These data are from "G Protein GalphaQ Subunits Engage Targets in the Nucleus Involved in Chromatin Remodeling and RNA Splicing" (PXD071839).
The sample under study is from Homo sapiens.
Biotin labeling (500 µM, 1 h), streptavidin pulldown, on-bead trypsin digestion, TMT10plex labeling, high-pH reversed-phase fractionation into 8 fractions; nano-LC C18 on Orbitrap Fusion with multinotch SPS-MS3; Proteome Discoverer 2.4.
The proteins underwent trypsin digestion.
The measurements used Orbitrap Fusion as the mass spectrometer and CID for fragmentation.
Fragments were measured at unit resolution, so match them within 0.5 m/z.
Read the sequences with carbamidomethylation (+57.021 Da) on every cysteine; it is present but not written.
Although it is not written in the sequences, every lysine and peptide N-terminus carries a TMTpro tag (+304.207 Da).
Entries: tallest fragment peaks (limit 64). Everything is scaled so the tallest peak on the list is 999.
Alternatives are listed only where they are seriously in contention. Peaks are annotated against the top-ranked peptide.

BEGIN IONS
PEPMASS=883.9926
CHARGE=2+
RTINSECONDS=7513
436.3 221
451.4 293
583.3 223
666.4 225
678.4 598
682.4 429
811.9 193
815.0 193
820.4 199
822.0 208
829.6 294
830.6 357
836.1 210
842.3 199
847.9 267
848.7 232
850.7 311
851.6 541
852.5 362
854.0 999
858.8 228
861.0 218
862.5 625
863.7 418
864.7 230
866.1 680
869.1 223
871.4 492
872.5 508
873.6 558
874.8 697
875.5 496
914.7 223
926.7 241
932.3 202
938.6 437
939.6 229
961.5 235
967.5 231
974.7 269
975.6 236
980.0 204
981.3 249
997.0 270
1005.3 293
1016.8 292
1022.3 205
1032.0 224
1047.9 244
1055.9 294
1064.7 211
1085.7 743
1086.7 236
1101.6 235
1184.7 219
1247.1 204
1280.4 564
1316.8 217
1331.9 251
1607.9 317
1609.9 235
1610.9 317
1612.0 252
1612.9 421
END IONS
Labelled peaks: 451.4: y1, 666.4: y4, 851.6: y6, 938.6: y7, 1085.7: y8, 1184.7: y9, 1331.9: y10, 436.3: b1, 583.3: b2, 682.4: b3, 829.6: b4, 1101.6: b7, 1316.8: b10, 874.8: precursor-H2O^2+, 852.5: y6 isotope, 939.6: y7 isotope, 1086.7: y8 isotope
Shortlist:
1. MFVFSGQSGAK: 0.99
Molecular formula: C68[13C]14H129N15[15N]4O21S | Mass error: +1.4 ppm | Matched intensity: 28%